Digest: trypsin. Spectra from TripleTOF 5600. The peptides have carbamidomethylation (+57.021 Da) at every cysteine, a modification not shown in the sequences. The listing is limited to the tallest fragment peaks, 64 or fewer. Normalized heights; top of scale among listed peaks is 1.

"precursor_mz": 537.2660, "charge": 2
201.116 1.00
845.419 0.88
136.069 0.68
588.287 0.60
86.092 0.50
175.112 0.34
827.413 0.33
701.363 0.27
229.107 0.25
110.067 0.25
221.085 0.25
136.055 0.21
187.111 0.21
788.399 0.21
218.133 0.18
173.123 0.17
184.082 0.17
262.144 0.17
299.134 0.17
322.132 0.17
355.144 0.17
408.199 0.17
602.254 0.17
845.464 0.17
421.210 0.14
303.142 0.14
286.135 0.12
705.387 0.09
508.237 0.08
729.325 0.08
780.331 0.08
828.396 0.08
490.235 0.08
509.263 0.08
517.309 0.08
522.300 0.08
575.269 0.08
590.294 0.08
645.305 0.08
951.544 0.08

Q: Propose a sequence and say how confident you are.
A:
1) DLGSIYYSR (confidence 99%)

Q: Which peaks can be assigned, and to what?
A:
b3 286.135
int. GSIY 421.210
y4 588.287
y5 701.363
y6 788.399
y7-H2O 827.413
y7-NH3 828.396
y7 845.419

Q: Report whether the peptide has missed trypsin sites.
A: No, none.

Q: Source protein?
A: Uncharacterized protein YqaP (yqaP, P45913), residues 60 to 68.

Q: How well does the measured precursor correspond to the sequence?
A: Calculation gives m/z 537.2667, hence an error of -1.4 ppm.

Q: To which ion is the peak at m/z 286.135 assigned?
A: The peak at m/z 286.135 is the ion b3, which here means the first 3 residues (DLG), charge 1+.